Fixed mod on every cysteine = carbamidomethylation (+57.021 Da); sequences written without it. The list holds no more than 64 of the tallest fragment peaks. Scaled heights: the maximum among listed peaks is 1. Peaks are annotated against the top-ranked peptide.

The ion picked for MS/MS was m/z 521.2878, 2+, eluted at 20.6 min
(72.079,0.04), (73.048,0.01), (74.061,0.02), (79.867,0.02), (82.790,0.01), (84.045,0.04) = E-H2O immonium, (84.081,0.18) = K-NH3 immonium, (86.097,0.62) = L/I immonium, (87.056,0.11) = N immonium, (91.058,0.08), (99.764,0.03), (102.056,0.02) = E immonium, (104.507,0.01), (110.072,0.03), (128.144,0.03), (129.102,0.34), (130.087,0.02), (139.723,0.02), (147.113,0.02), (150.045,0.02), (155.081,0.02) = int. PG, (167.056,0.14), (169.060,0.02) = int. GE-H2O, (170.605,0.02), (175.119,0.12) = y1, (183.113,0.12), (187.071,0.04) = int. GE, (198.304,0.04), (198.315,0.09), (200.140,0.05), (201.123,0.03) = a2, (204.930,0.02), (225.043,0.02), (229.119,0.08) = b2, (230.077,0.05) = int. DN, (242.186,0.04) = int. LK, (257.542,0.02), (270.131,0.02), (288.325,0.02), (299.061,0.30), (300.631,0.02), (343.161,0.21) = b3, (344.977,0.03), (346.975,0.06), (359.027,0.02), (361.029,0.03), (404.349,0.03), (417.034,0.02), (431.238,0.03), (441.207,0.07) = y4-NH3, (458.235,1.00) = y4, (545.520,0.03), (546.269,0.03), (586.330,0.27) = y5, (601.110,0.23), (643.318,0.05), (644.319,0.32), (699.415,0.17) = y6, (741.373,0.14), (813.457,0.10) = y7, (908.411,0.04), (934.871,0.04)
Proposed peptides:
1. LDNLKPGER | 99%
Molecular formula: C44H76N14O15
Monoisotopic mass: 1040.5615 Da
Share of listed intensity explained: 54%
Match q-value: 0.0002
From protein: Titin (A0A5K4F423)
Location: 5748-5756
Protein's organism: Schistosoma mansoni
Residues the ladder does not order: L1-D2, P6-E8

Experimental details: Organism of origin: Schistosoma mansoni. Sample conditions: material: esophageal fragment; time: adult, 45 days after mouse infection. Cleavage enzyme: trypsin.